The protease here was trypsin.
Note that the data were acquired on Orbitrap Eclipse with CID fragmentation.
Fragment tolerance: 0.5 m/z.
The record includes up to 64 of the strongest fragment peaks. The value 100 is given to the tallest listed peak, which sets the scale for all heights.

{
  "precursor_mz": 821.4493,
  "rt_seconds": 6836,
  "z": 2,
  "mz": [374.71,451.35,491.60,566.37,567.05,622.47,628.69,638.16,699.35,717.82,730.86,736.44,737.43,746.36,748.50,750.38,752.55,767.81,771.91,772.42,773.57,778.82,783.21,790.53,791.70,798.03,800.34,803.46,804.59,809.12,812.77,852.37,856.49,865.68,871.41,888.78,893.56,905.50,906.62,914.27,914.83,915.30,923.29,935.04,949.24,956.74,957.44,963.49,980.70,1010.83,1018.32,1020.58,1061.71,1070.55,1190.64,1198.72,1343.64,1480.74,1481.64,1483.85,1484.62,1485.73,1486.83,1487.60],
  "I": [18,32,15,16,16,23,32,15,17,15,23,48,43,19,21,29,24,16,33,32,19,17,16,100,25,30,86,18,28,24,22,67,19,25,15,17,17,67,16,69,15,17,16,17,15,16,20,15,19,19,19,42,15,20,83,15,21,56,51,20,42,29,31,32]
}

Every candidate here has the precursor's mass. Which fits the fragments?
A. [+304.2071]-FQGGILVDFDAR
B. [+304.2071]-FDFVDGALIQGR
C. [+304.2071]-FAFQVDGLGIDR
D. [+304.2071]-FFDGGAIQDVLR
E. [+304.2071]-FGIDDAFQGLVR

Chosen: E ([+304.2071]-FGIDDAFQGLVR). Matching b and y ions: 1 for A, 2 for B, 2 for C, 2 for D and 11 for E.

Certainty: firm
Peak assignments:
- b3, 622.47
- y7, 790.53
- y7 13C, 791.70
- b5, 852.37
- y8, 905.50
- y8 13C, 906.62
- y9, 1020.58
- b7, 1070.55
- y11, 1190.64
- b8, 1198.72